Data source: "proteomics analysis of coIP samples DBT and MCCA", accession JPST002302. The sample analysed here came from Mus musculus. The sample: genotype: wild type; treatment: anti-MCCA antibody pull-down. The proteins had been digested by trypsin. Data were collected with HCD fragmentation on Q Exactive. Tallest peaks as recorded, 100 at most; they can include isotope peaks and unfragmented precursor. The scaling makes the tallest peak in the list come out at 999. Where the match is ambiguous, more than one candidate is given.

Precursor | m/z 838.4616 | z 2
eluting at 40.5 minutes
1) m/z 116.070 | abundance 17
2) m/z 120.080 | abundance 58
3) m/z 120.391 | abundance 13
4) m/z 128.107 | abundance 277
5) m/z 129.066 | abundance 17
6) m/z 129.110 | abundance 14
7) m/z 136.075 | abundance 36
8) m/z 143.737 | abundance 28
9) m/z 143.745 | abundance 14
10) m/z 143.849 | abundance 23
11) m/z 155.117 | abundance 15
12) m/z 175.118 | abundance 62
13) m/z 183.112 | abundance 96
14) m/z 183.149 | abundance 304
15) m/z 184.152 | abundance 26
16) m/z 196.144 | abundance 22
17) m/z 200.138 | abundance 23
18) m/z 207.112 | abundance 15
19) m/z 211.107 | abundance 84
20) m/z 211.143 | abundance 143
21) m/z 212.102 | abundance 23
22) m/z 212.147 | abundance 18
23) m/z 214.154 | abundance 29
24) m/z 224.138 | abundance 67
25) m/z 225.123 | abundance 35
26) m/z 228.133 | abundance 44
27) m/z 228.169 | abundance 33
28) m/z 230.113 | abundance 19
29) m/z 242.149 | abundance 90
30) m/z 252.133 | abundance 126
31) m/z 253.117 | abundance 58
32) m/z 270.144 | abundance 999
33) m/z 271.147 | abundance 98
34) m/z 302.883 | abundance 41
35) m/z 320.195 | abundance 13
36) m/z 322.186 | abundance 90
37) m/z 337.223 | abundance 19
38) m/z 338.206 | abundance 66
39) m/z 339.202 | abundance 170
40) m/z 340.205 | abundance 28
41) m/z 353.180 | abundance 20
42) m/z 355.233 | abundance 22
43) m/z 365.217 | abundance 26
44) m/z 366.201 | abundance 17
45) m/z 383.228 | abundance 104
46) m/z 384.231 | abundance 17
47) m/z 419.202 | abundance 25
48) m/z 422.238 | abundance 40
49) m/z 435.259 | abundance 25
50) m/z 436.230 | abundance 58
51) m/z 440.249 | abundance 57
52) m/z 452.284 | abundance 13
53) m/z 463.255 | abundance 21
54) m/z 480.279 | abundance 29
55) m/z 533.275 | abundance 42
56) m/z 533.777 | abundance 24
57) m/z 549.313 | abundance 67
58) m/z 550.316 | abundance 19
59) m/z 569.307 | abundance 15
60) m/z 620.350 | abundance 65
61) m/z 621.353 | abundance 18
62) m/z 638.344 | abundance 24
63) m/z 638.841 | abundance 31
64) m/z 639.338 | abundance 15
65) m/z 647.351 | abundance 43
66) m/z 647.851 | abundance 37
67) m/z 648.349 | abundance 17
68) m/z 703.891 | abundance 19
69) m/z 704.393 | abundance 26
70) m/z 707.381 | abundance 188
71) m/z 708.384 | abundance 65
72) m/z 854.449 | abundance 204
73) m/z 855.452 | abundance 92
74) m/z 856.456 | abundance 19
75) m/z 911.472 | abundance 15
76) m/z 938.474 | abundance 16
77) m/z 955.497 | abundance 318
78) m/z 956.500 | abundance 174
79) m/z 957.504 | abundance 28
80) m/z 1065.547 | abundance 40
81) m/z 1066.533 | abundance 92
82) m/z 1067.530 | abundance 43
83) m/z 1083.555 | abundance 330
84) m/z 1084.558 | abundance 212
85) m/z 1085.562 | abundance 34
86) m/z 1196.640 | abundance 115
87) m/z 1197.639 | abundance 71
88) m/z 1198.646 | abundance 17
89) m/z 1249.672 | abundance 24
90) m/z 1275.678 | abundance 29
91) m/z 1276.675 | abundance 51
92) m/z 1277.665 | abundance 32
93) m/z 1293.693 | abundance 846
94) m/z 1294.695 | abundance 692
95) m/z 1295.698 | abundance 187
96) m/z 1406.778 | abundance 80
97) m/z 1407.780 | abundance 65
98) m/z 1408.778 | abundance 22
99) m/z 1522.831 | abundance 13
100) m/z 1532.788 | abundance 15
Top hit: (+42.01)-INLPIQTFSALNFR
Estimated confidence: possible
Precursor neutral mass: 1674.909 Da
Annotated peaks: imm(F) (120.08) | a1 (128.11) | a1 13C (129.11) | y1 (175.12) | int LP-CO (183.15) | int LP-CO 13C (184.15) | int NL-CO (200.14) | int LP (211.14) | int QT-H2O (212.10) | int LP 13C (212.15) | int NL (228.13) | int QT (230.11) | a2 (242.15) | b2-H2O (252.13) | b2-NH3 (253.12) | b2 (270.14) | b2 13C (271.15) | y2 (322.19) | int PIQ (339.20) | int PIQ 13C (340.21) | a3 (355.23) | b3-H2O (365.22) | b3-NH3 (366.20) | b3 (383.23) | b3 13C (384.23) | y3-NH3 (419.20) | y3 (436.23) | int PIQT (440.25) | a4 (452.28) | b4-NH3 (463.26) | b4 (480.28) | y9-H2O²⁺ (533.28) | y9-H2O²⁺ 13C (533.78) | y4 (549.31) | y4 13C (550.32) | y5 (620.35) | y5 13C (621.35) | y11-H2O²⁺ (638.34) | y11-NH3²⁺ (638.84) | y11-NH3²⁺ 13C (639.34) | y11²⁺ (647.35) | y11²⁺ 13C (647.85) | y11²⁺ 13C2 (648.35) | y12²⁺ (703.89) | b6-NH3 (704.39) | y6 (707.38) | y6 13C (708.38) | y7 (854.45) | y7 13C (855.45) | y7 13C2 (856.46) | y8-NH3 (938.47) | y8 (955.50) | y8 13C (956.50) | y8 13C2 (957.50) | y9-H2O (1065.55) | y9-NH3 (1066.53) | y9-NH3 13C (1067.53) | y9 (1083.56) | y9 13C (1084.56) | y9 13C2 (1085.56) | y10 (1196.64) | y10 13C (1197.64) | y10 13C2 (1198.65) | y11-H2O (1275.68) | y11-NH3 (1276.68) | y11 (1293.69) | y11 13C (1294.70) | y11 13C2 (1295.70) | y12 (1406.78) | y12 13C (1407.78) | y12 13C2 (1408.78)